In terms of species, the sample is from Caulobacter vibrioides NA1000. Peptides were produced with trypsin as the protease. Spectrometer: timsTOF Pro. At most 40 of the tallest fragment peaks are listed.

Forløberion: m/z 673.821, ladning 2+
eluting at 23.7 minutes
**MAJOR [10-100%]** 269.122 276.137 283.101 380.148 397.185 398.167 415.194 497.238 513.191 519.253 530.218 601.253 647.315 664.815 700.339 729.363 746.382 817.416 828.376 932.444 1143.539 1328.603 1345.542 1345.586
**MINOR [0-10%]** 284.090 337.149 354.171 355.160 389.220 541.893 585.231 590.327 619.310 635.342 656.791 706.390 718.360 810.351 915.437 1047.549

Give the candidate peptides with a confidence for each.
{"KDQFQVADPNGQ": "99%"}

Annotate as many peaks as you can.
internal PNG = 269.12; b3-H2O = 354.17; b3-NH3 = 355.16; y4-NH3 = 398.17; y4 = 415.19; y5-NH3 = 513.19; b4 = 519.25; y5 = 530.22; y6 = 601.25; b5 = 647.32; parent-H2O++ = 664.82; b6-NH3 = 729.36; b6 = 746.38; b7 = 817.42; y8 = 828.38; b8 = 932.44; b10 = 1143.54

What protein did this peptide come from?
OAR protein (CCNA_00974, A0A0H3C6X0), residues 574 to 585.

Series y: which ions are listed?
y4, y5, y6 and y8.